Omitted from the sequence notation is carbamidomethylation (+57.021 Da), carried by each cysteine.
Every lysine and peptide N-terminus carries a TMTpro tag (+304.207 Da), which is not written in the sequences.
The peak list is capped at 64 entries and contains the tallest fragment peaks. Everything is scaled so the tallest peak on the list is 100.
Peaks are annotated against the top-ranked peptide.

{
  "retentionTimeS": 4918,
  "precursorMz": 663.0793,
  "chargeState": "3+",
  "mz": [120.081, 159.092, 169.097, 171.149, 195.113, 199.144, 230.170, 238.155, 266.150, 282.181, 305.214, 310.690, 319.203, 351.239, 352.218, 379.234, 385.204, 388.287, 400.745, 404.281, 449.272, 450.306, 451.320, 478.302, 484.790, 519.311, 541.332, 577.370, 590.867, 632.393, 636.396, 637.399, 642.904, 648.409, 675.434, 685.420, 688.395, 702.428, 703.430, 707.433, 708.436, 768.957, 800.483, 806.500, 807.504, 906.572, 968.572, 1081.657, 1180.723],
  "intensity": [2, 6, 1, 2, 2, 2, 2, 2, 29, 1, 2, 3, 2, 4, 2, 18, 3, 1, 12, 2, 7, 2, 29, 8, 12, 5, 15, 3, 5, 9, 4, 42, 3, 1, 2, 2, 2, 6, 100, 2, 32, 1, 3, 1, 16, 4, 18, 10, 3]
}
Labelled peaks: y(1) 451.320 | y(2) 637.399 | y(2)++ 319.203 | y(3) 708.436 | y(4) 807.504 | y(5) 906.572 | y(9)++ 642.904 | b(1) 404.281 | b(2) 519.311 | b(3) 632.393 | b(4) 703.430 | b(5) 800.483 | b(7) 968.572 | b(8) 1081.657 | b(9) 1180.723 | y(2)-NH3++ 310.690 | b(4)-H2O 685.420 | a(4) 675.434 | int. AP 169.097 | int. VV-CO 171.149 | int. PP 195.113 | int. VV 199.144 | int. APP 266.150 | int. LAP 282.181 | int. LAPP 379.234 | int. PPALV 478.302 | int. PPALVV 577.370 | imm. W 159.092 | whole tag 305.214
Ranking:
#1 VDLAPPALVVAWK (firm, 99%)
Mods: only the fixed ones
Theoretical neutral mass: 1986.2163 Da
Error: -0.1 ppm
Backbone bonds with an ion: 11 of 12
Source protein: Guanine nucleotide-binding protein-like 1 (Gnl1, P36916)
Species: Mus musculus
Neutral mass: 1986.216 Da
Order not fixed by the main ion series: P6-A7

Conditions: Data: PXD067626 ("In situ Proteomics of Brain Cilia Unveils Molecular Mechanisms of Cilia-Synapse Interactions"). Species of origin: Mus musculus. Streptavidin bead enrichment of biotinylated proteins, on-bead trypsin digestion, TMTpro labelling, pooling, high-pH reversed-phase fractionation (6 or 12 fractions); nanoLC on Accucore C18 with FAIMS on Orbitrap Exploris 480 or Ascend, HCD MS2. Experimental condition: extract: streptavidin-enriched biotinylated proteins; fraction: fraction 11. The digestion used trypsin. The fragments were produced by HCD.